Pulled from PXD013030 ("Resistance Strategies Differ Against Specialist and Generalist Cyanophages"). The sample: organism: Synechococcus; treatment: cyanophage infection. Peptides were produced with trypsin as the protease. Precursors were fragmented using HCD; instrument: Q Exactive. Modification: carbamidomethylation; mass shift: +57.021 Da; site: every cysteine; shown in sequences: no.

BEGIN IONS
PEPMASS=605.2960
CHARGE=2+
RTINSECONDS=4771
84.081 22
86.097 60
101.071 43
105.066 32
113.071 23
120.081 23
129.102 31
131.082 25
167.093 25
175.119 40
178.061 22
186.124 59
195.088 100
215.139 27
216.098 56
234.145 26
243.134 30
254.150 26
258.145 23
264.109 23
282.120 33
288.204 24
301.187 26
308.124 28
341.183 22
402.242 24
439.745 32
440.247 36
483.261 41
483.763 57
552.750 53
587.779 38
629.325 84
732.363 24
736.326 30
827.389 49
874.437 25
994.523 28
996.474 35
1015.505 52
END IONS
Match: GHSLADPDELR
Posterior probability: 0.99
Close rivals: none close
Mods: none | Elemental formula: C50H80N16O19 | Calculated monoisotopic mass: 1208.5786 Da | Intensity explained: 30% | Cleavages seen: 5 of 10 | Measured neutral mass: 1208.577 Da | Residues whose order the peaks leave open: G1-H2, L4-D6, P7-E9
Fragment annotation: 86.097 [immonium L/I]; 167.093 [a2]; 175.119 [y1]; 195.088 [b2]; 264.109 [b3-18]; 282.120 [b3]; 288.204 [y2]; 629.325 [y5]; 1015.505 [y9]